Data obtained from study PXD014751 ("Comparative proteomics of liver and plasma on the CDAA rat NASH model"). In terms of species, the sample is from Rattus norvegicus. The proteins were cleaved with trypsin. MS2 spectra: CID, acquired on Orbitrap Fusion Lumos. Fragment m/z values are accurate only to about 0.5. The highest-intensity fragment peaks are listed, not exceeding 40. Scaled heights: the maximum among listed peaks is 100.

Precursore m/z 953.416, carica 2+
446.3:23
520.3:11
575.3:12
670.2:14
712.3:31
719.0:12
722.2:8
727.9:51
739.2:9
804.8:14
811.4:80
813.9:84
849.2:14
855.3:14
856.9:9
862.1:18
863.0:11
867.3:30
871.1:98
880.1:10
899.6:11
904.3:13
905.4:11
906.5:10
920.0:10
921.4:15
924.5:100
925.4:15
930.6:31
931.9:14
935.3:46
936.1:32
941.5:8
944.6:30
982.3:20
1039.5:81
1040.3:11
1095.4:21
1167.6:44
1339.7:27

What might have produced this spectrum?
[TMT6plex]-TDEHVIDQGDDGDNF
Match probability: 99%
Alternatives: none in contention

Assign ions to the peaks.
739.2,y7
867.3,y8
982.3,y9
1095.4,y10
446.3,b2
575.3,b3
712.3,b4
811.4,b5
924.5,b6
1039.5,b7
520.3,b7++
1167.6,b8
1339.7,b10
727.9,b11++
813.9,b13++
871.1,b14++
722.2,y7-NH3
849.2,y8-H2O
944.6,precursor-H2O++
925.4,b6 M+1
1040.3,b7 M+1